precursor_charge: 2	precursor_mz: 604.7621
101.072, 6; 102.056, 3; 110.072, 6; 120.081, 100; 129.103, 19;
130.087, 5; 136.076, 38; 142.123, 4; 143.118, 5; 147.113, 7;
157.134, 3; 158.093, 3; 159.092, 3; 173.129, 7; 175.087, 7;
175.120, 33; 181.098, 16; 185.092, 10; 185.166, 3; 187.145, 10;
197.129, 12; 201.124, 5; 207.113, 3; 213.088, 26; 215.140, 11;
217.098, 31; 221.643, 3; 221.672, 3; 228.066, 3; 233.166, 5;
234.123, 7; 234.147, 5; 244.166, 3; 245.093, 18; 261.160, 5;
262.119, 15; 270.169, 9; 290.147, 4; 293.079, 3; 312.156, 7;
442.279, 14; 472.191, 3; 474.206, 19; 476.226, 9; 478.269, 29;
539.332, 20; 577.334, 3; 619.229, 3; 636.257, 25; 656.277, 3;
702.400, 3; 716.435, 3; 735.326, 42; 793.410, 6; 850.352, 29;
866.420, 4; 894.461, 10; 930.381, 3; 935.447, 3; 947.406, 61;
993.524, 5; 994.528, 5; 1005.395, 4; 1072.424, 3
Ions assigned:
  120.081 immonium F
  947.406 y_7
  735.326 y_5
  175.120 y_1
  850.352 y_6
  213.088 internal PD
  636.257 y_4
  245.093 b_2-NH3
  262.119 b_2
  185.092 internal PD-CO
  476.226 y_3
  312.156 internal PDV
  234.123 a_2
  290.147 y_2
  930.381 y_7-NH3
  619.229 y_4-NH3
  159.092 immonium W
  472.191 internal PDVC(+57.02)
  158.093 y_1-NH3
Proposed sequence: FNPDVC(+57.02)WDR
Estimated confidence: almost certain, 99%
Other candidates: -
Theoretical neutral mass: 1207.5080 Da; Explained intensity: 52%; Taxon: Homo sapiens; Neutral mass: 1207.510 Da; Residues the ladder does not order: F1-N2

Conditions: The specimen is from Homo sapiens. Sample details: material: liver tissue; method: LC-MS/MS, Q Exactive HF. Note that fragmentation was by HCD.